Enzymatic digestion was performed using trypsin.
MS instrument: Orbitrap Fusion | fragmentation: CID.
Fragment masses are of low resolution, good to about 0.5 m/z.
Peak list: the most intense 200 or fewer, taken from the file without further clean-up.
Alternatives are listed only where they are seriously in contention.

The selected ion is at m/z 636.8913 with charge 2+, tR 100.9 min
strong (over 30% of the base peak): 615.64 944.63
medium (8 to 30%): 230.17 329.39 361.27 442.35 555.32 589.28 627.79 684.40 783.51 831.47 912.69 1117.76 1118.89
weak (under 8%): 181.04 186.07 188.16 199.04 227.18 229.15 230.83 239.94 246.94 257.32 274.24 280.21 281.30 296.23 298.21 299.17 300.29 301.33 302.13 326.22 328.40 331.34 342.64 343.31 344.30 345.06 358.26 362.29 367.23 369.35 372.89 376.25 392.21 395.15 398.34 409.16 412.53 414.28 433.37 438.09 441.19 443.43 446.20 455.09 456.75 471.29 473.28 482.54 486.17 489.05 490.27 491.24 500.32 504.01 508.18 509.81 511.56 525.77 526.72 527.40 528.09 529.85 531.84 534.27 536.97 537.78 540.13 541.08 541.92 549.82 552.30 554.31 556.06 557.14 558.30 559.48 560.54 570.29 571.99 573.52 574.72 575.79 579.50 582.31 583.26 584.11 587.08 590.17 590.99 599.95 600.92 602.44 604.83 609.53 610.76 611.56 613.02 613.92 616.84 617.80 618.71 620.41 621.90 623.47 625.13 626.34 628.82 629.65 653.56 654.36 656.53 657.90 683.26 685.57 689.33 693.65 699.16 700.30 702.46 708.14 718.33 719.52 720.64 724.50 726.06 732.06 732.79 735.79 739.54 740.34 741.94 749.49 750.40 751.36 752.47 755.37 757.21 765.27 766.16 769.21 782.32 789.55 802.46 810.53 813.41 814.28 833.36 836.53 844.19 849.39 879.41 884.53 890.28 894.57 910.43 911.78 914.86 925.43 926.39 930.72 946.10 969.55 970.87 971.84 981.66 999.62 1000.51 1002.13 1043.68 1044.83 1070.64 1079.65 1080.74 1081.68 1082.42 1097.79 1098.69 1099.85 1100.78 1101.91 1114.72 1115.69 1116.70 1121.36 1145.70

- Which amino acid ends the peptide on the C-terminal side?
  Residue: arginine (R).

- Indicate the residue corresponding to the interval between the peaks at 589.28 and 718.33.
  The interval measures 129.05 and matches glutamate (E), residue mass 129.04.

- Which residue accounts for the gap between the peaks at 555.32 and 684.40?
  Measured gap 129.08 versus residue mass 129.04: a match to glutamate (E).

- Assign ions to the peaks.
  a1 at 301.33, b1 at 329.39, y3 at 361.27, y3 M+1 at 362.29, b2 at 442.35, b2 M+1 at 443.43, y4 at 490.27, b3 at 555.32, y5 at 589.28, y5 M+1 at 590.17, p-H2O++ at 627.79, a4 at 656.53, b4 at 684.40, b4 M+1 at 685.57, y6 at 718.33, y6 M+1 at 719.52, b5 at 783.51, y7 at 831.47, b6 at 912.69, y8 at 944.63, b7-H2O at 981.66, b7 at 999.62, b7 M+1 at 1000.51, b8-H2O at 1080.74, b8-H2O M+1 at 1081.68

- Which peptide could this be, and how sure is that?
  (+229.16)-VILEVESVR
Estimated confidence: 0.99

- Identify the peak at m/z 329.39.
  The peak at m/z 329.39 comes from b1, that is, the first residue (V), charge 1+.

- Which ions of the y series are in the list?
  y3, y4, y5, y6, y7 and y8.

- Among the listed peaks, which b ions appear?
  b1, b2, b3, b4, b5, b6 and b7.

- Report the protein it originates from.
  Coatomer subunit gamma (PAPYR_2264, A0ABQ8UPY7), residues 589 to 597.